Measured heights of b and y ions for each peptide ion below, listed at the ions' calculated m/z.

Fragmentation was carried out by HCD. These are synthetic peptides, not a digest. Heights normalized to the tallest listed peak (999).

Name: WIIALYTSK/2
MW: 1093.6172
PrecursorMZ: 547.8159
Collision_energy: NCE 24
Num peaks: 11
147.113 20 y1
234.145 10 y2
300.171 360 b2
335.193 20 y3
413.255 60 b3
484.292 30 b4
498.256 50 y4
611.340 60 y5
682.377 240 y6
795.461 999 y7
908.545 120 y8

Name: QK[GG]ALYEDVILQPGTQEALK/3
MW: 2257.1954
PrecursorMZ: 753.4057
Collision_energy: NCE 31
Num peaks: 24
147.113 40 y1
260.197 10 y2
331.234 10 y3
371.204 20 b2
422.232 170 y8^2
442.241 20 b3
460.277 20 y4
481.733 160 b7^2
531.267 120 b8^2
555.325 20 b4
587.809 30 b9^2
588.335 40 y5
689.383 20 y6
718.388 20 b5
746.404 70 y7
843.457 999 y8
847.431 30 b6
962.458 190 b7
971.516 80 y9
1061.526 300 b8
1084.600 120 y10
1174.610 90 b9
1197.684 20 y11
1287.694 20 b10

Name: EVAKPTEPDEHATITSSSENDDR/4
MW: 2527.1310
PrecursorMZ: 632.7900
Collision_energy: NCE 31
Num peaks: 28
175.119 220 y1
229.118 110 b2
290.146 569 y2
300.155 70 b3
324.633 30 y5^2
368.149 90 y6^2
405.173 270 y3
411.665 40 y7^2
428.250 40 b4
519.216 999 y4
521.229 20 y14^3
617.291 140 b11^2
648.258 609 y5
652.810 200 b12^2
703.333 400 b13^2
735.290 679 y6
755.393 90 b7
759.875 180 b14^2
810.399 100 b15^2
822.322 290 y7
853.915 50 b16^2
887.380 30 y16^2
897.431 20 b17^2
909.354 210 y8
967.473 50 b9
1010.402 70 y9
1050.951 20 y19^2
1096.516 20 b10

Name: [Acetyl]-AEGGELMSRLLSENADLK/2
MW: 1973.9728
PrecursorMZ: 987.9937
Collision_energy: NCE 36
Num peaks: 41
147.113 599 y1
243.098 160 b2
260.197 999 y2
300.119 280 b3
357.140 310 b4
375.224 240 y3
446.261 120 y4
486.183 360 b5
543.766 10 b10^2
560.304 140 y5
599.267 160 b6
623.344 10 y11^2
643.824 10 b12^2
688.864 20 y12^2
689.346 50 y6
730.308 30 b7
745.406 60 y13^2
776.378 150 y7
800.885 30 b15^2
809.927 10 y14^2
838.438 20 y15^2
866.949 100 y16^2
889.463 50 y8
931.470 70 y17^2
973.441 150 b9
1002.547 50 y9
1086.525 150 b10
1158.648 30 y10
1199.609 270 b11
1245.680 80 y11
1286.641 80 b12
1376.720 70 y12
1415.683 170 b13
1489.804 40 y13
1529.726 80 b14
1600.764 40 b15
1618.847 20 y14
1675.868 10 y15
1715.791 480 b16
1732.890 10 y16
1828.875 40 b17

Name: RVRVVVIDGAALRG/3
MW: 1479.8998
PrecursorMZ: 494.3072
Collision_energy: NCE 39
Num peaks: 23
206.643 240 b3^2
232.140 40 y2
256.177 60 b2
305.711 100 b5^2
345.224 60 y3
355.245 170 b6^2
411.787 50 b7^2
412.278 20 b3
416.262 150 y4
469.301 659 b8^2
487.299 120 y5
497.811 210 b9^2
533.330 360 b10^2
544.320 999 y6
568.849 360 b11^2
610.415 30 b5
625.391 50 b12^2
659.347 619 y7
709.483 60 b6
772.431 230 y8
871.500 90 y9
970.568 50 y10
1069.636 20 y11

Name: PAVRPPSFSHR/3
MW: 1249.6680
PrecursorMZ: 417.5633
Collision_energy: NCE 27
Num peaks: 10
169.097 60 b2
175.119 70 y1
399.210 20 y3
414.212 40 y7^2
492.262 40 y8^2
541.796 400 y9^2
546.278 20 y4
577.315 999 y10^2
633.310 20 y5
827.416 60 y7

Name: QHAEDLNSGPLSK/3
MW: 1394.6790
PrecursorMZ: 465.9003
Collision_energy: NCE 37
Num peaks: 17
147.113 274 y1
222.644 246 y4^2
233.606 14 b4^2
234.145 999 y2
251.155 14 y5^2
266.125 301 b2
291.119 55 b5^2
347.229 233 y3
444.282 630 y4
448.199 246 b8^2
466.204 55 b4
501.303 452 y5
581.231 465 b5
588.335 712 y6
694.315 219 b6
702.378 233 y7
808.358 27 b7

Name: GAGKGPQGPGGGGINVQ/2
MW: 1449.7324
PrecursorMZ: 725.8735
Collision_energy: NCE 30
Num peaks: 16
147.076 999 y1
246.145 679 y2
314.182 180 b4
360.188 240 y3
468.257 190 b6
596.315 320 b7
603.305 340 b15^2
644.336 210 y7
652.839 599 b16^2
653.337 679 b8
798.410 210 y9
855.432 230 y10
978.475 210 b13
1091.559 420 b14
1205.602 460 b15
1304.671 260 b16

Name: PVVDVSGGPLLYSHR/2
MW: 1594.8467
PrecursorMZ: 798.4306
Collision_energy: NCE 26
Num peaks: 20
175.119 154 y1
197.128 384 b2
296.197 230 b3
399.210 154 y3
411.224 615 b4
510.292 384 b5
562.273 230 y4
597.324 154 b6
650.836 77 y12^2
675.357 77 y5
700.370 461 y13^2
711.367 77 b8
885.494 230 y7
942.516 154 y8
999.537 461 y9
1034.588 77 b11
1086.569 999 y10
1185.637 230 y11
1300.664 307 y12
1399.733 307 y13